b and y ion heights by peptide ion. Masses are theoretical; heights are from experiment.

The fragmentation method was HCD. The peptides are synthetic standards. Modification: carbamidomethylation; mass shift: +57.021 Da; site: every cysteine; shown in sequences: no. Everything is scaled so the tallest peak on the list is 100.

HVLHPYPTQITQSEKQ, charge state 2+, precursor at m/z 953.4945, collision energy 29
m/z 147.076 intensidad 7.0 [y1]
m/z 237.135 intensidad 45.0 [b2]
m/z 275.171 intensidad 36.0 [y2]
m/z 350.219 intensidad 45.0 [b3]
m/z 404.214 intensidad 7.0 [y3]
m/z 487.278 intensidad 71.0 [b4]
m/z 491.246 intensidad 18.0 [y4]
m/z 537.280 intensidad 8.0 [b9^2+]
m/z 580.301 intensidad 3.0 [y10^2+]
m/z 584.330 intensidad 3.0 [b5]
m/z 593.822 intensidad 8.0 [b10^2+]
m/z 619.305 intensidad 6.0 [y5]
m/z 644.346 intensidad 5.0 [b11^2+]
m/z 708.375 intensidad 7.0 [b12^2+]
m/z 710.359 intensidad 5.0 [y12^2+]
m/z 720.352 intensidad 19.0 [y6]
m/z 747.394 intensidad 34.0 [b6]
m/z 751.891 intensidad 8.0 [b13^2+]
m/z 778.889 intensidad 13.0 [y13^2+]
m/z 816.412 intensidad 14.0 [b14^2+]
m/z 833.436 intensidad 7.0 [y7]
m/z 835.431 intensidad 10.0 [y14^2+]
m/z 880.460 intensidad 23.0 [b15^2+]
m/z 884.965 intensidad 6.0 [y15^2+]
m/z 945.494 intensidad 23.0 [b8]
m/z 961.495 intensidad 3.0 [y8]
m/z 1062.543 intensidad 3.0 [y9]
m/z 1073.553 intensidad 11.0 [b9]
m/z 1159.595 intensidad 33.0 [y10]
m/z 1186.637 intensidad 23.0 [b10]
m/z 1287.684 intensidad 7.0 [b11]
m/z 1322.659 intensidad 9.0 [y11]
m/z 1415.743 intensidad 15.0 [b12]
m/z 1419.711 intensidad 100.0 [y12]
m/z 1502.775 intensidad 6.0 [b13]
m/z 1556.770 intensidad 16.0 [y13]
m/z 1631.818 intensidad 15.0 [b14]
m/z 1669.854 intensidad 9.0 [y14]

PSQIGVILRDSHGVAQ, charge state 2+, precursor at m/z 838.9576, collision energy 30
m/z 147.076 intensidad 20.0 [y1]
m/z 185.092 intensidad 4.0 [b2]
m/z 218.114 intensidad 16.0 [y2]
m/z 313.151 intensidad 55.0 [b3]
m/z 374.203 intensidad 9.0 [y4]
m/z 426.235 intensidad 15.0 [b4]
m/z 483.256 intensidad 8.0 [b5]
m/z 511.262 intensidad 9.0 [y5]
m/z 582.325 intensidad 11.0 [b6]
m/z 598.294 intensidad 9.0 [y6]
m/z 652.359 intensidad 21.0 [b12^2+]
m/z 680.870 intensidad 83.0 [b13^2+]
m/z 682.886 intensidad 3.0 [y13^2+]
m/z 695.409 intensidad 4.0 [b7]
m/z 713.321 intensidad 4.0 [y7]
m/z 730.404 intensidad 100.0 [b14^2+]
m/z 746.915 intensidad 7.0 [y14^2+]
m/z 765.923 intensidad 77.0 [b15^2+]
m/z 790.431 intensidad 13.0 [y15^2+]
m/z 869.422 intensidad 13.0 [y8]
m/z 964.594 intensidad 6.0 [b9]
m/z 982.506 intensidad 16.0 [y9]
m/z 1079.621 intensidad 14.0 [b10]
m/z 1095.591 intensidad 23.0 [y10]
m/z 1166.653 intensidad 6.0 [b11]
m/z 1194.659 intensidad 9.0 [y11]
m/z 1251.680 intensidad 53.0 [y12]
m/z 1303.712 intensidad 13.0 [b12]
m/z 1360.733 intensidad 4.0 [b13]
m/z 1364.765 intensidad 13.0 [y13]

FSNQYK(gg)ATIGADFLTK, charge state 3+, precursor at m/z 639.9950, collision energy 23
m/z 147.113 intensidad 2.0 [y1]
m/z 235.108 intensidad 7.0 [b2]
m/z 248.160 intensidad 3.0 [y2]
m/z 349.151 intensidad 1.0 [b3]
m/z 361.245 intensidad 1.0 [y3]
m/z 432.745 intensidad 8.0 [y8^2+]
m/z 441.709 intensidad 4.0 [b6^2+]
m/z 477.209 intensidad 10.0 [b4]
m/z 483.269 intensidad 4.0 [y9^2+]
m/z 508.313 intensidad 4.0 [y4]
m/z 527.751 intensidad 12.0 [b8^2+]
m/z 584.293 intensidad 8.0 [b9^2+]
m/z 612.804 intensidad 2.0 [b10^2+]
m/z 623.340 intensidad 5.0 [y5]
m/z 639.856 intensidad 19.0 [y11^2+]
m/z 648.323 intensidad 1.0 [b11^2+]
m/z 694.377 intensidad 12.0 [y6]
m/z 721.388 intensidad 8.0 [y12^2+]
m/z 751.398 intensidad 100.0 [y7]
m/z 785.417 intensidad 3.0 [y13^2+]
m/z 842.439 intensidad 9.0 [y14^2+]
m/z 864.483 intensidad 27.0 [y8]
m/z 882.410 intensidad 5.0 [b6]
m/z 885.955 intensidad 6.0 [y15^2+]
m/z 886.436 intensidad 7.0 [b15^2+]
m/z 953.448 intensidad 6.0 [b7]
m/z 965.530 intensidad 13.0 [y9]
m/z 1036.567 intensidad 10.0 [y10]
m/z 1054.495 intensidad 9.0 [b8]

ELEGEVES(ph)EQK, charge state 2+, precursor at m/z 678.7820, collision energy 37
m/z 147.113 intensidad 51.0 [y1]
m/z 243.134 intensidad 100.0 [b2]
m/z 275.171 intensidad 76.0 [y2]
m/z 404.214 intensidad 23.0 [y3]
m/z 429.198 intensidad 9.0 [b4]
m/z 571.212 intensidad 24.0 [y4]
m/z 799.323 intensidad 29.0 [y6]
m/z 985.387 intensidad 18.0 [y8]